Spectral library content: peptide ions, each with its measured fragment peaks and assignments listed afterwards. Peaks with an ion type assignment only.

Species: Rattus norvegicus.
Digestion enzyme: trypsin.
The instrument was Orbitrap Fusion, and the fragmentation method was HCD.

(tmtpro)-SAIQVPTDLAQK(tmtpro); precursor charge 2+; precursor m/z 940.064
199.11	2	internal PT
242.15	4	internal IQ
296.12	2	internal PTD-18
305.21	31	cleaved tag
313.19	4	internal AIQ
314.14	13	internal PTD
364.25	5	a1
392.25	30	b1
427.22	5	internal PTDL
435.29	11	a2
445.27	4	b2-18
451.32	43	y1
463.28	55	b2
498.26	5	internal PTDLA
548.37	17	a3
561.37	4	y2-18
562.35	11	y2-17
576.37	51	b3
579.38	24	y2
626.32	5	internal PTDLAQ
650.42	19	y3
676.43	12	a4
704.43	100	b4
763.50	17	y4
775.50	11	a5
803.50	38	b5
878.53	6	y5
1059.61	2	y7-17
1076.63	34	y7
1116.62	6	b8
1175.70	2	y8
P(correct): 0.99

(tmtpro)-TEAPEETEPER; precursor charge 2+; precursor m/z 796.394
158.09	5	y1-17
175.12	67	y1
199.11	7	internal PE-28
227.10	19	internal PE
356.15	25	internal PEE
378.27	6	a1
384.19	40	y3-17
401.22	100	y3
406.26	12	b1
535.31	27	b2
578.35	9	a3
606.34	37	b3
631.31	38	y5
760.35	24	y6
986.44	9	y8
1057.48	40	y9
1062.53	6	b7
P(correct): 0.99